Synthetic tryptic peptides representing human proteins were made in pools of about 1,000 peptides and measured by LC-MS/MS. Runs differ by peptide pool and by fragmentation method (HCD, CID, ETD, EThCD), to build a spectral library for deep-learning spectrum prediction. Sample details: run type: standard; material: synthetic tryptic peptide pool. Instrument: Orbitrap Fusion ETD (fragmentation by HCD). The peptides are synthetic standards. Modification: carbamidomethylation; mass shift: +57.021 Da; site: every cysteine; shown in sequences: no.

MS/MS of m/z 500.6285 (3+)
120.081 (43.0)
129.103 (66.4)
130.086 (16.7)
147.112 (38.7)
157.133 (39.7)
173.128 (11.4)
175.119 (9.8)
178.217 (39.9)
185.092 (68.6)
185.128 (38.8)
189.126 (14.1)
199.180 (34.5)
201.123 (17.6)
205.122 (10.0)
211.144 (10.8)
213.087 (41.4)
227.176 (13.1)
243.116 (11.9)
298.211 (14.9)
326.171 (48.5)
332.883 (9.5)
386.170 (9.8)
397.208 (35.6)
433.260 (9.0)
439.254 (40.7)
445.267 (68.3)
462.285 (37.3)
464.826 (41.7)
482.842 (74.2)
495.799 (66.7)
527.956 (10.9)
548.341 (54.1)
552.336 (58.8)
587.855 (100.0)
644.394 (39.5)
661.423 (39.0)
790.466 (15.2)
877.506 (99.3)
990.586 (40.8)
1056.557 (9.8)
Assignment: DPLAILSEISKSVK
Estimated confidence: high, 99%
Runners-up: none
Chemical formula: C67H118N16O22; Precursor mass error: +2.0 ppm; Explained intensity: 75%; Observed mass: 1498.864 Da; Order not shown by the fragments: S10-V13
Fragment assignments: y1-H2O (129.10), y1-NH3 (130.09), y1 (147.11), internal-LA-CO (157.13), internal-LS-CO (173.13), a2 (185.09), internal-LA (185.13), internal-IL-CO (199.18), internal-LS (201.12), internal-PL (211.14), b2 (213.09), internal-IL (227.18), internal-LAI (298.21), b3 (326.17), b4 (397.21), y8^2 (439.25), y13^3 (462.29), y9^2 (495.80), y5 (548.34), y10^2 (552.34), y11^2 (587.86), y12^2 (644.39), y6 (661.42), y7 (790.47), y8 (877.51), y9 (990.59)